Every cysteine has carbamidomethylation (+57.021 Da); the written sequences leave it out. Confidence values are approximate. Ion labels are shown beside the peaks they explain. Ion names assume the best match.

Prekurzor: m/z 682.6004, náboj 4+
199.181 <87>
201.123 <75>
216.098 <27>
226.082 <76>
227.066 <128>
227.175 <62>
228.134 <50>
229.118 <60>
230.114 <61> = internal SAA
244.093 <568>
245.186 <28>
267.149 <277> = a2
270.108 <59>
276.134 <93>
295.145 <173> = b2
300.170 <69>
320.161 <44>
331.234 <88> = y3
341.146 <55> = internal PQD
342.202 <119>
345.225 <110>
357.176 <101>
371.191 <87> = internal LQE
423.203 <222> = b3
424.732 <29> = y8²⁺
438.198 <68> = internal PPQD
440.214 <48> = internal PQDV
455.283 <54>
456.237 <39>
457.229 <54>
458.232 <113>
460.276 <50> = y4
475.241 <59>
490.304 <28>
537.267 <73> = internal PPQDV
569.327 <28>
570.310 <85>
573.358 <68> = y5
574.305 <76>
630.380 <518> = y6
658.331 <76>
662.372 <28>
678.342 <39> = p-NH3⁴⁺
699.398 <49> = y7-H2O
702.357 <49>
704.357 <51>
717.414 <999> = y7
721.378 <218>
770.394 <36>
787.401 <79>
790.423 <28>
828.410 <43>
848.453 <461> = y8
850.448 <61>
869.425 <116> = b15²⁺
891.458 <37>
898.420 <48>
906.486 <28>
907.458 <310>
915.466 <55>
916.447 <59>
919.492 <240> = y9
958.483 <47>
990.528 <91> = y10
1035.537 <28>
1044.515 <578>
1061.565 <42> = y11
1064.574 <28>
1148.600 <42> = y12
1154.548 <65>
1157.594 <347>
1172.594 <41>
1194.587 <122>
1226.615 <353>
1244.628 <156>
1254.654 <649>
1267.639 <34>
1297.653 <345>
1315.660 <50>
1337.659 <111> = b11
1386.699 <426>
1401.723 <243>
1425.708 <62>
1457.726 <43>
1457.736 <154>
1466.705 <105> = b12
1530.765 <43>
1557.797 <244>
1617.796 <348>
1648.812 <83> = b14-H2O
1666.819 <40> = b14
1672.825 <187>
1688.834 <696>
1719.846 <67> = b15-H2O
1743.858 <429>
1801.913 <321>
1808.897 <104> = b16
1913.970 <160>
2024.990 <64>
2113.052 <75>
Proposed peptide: FFQPPQDVHLQELSAAAMSGLEALK, probability 0.99
Modified residues: none
Molecular formula: C123H191N31O37S
Monoisotopic mass: 2726.3738 Da
Explained intensity: 31%
Cleavages seen: 14 of 24
Protein: Tudor domain-containing protein (NEMVEDRAFT_v1g246510, A7SP53)
Residues: 658-682
Organism: Nematostella vectensis
Measured neutral mass: 2726.372 Da

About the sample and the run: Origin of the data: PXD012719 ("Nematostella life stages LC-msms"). Material from Nematostella vectensis was analysed. Proteins were digested with trypsin. Data were collected on Q Exactive. Fragment peaks have been charge-reduced to 1+ wherever their charge could be determined.